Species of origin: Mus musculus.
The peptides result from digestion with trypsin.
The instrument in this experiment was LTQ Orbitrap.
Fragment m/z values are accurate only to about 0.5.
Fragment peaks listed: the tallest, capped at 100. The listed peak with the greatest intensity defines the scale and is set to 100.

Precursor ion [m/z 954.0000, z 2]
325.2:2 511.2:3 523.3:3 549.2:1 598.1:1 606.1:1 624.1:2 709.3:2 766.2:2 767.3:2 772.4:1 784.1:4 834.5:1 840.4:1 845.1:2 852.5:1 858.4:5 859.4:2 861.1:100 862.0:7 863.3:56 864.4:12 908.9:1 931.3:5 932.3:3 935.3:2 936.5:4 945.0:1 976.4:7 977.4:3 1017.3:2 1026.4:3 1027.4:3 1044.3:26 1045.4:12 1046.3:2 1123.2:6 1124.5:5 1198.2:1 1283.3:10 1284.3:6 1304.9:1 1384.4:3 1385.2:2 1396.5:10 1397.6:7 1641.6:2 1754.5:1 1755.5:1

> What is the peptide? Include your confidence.
GEPGGILC(+57.02)FLPGWQEIK(+6.02) (prob. 0.99)

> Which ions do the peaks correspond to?
511.2 is b6, 523.3 is y4, 784.1 is b8, 845.1 is y7-H2O, 861.1 is y15^2+, 863.3 is y7, 864.4 is y7 M+1, 931.3 is b9, 932.3 is b9 M+1, 976.4 is y8, 977.4 is y8 M+1, 1026.4 is b10-H2O, 1027.4 is b10-NH3, 1044.3 is b10, 1045.4 is b10 M+1, 1283.3 is y10, 1284.3 is y10 M+1, 1384.4 is b13, 1385.2 is b13 M+1, 1396.5 is y11, 1397.6 is y11 M+1, 1641.6 is b15

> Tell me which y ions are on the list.
y4, y7, y8, y10, y11 and y15.

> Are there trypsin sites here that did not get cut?
No, none.